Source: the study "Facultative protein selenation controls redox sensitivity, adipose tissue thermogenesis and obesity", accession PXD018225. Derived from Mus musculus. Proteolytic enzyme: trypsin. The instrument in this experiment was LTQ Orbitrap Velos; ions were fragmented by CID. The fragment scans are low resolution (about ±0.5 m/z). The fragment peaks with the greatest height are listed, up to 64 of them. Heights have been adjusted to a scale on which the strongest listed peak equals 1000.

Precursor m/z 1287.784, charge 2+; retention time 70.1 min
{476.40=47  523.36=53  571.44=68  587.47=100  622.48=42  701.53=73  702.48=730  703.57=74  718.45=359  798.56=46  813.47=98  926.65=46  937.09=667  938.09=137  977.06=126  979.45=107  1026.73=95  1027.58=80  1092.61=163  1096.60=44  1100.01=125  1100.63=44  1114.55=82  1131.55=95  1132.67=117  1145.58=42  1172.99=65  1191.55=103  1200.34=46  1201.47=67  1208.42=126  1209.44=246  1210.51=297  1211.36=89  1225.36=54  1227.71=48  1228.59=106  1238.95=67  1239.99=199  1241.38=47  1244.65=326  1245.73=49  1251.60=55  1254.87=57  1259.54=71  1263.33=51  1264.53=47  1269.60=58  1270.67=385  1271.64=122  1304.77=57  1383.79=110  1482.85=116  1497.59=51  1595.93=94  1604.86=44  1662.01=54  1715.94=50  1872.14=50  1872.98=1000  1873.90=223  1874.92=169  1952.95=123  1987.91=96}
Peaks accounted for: 523.36 -> y2 +FK(+229.16), 622.48 -> y3 +V, 979.45 -> y5 +C(+125.05)E, 1092.61 -> y6 +L, 1191.55 -> y7 +V, 1304.77 -> y8 +L, 1662.01 -> y9 +K(+229.16), 1872.98 -> y11 +PN, 937.09 -> y11++, 1987.91 -> y12 +D, 702.48 -> b2 +(+229.16)-K(+229.16)D, 1270.67 -> b5 +PNK(+229.16), 1383.79 -> b6 +L, 1482.85 -> b7 +V, 1595.93 -> b8 +L, 798.56 -> b8++, 1952.95 -> b10 +C(+125.05)E, 977.06 -> b10++, 1026.73 -> b11++ +V, 1100.01 -> b12++ +F, 587.47 -> b1 or y7-H2O++, 703.57 -> b2 M+1, 1271.64 -> b5 M+1, 1873.90 -> y11 M+1
Rank 1: (+229.16)-K(+229.16)DPNK(+229.16)LVLC(+125.05)EVFK(+229.16) (confidence 99%)
Modified residues: a TMT 6/10/11-plex tag on the N-terminus, a TMT 6/10/11-plex tag on K1, a TMT 6/10/11-plex tag on K5, N-ethylmaleimide on C9 and a TMT 6/10/11-plex tag on K13 | Elemental formula: C108[13C]16H204N22[15N]4O29S | Theoretical neutral mass: 2573.5426 Da | Intensity explained: 55% | Source protein: Glutamine synthetase (Glul, P15105) | Observed mass: 2573.553 Da | Residues the ladder does not order: P3-N4, C9-E10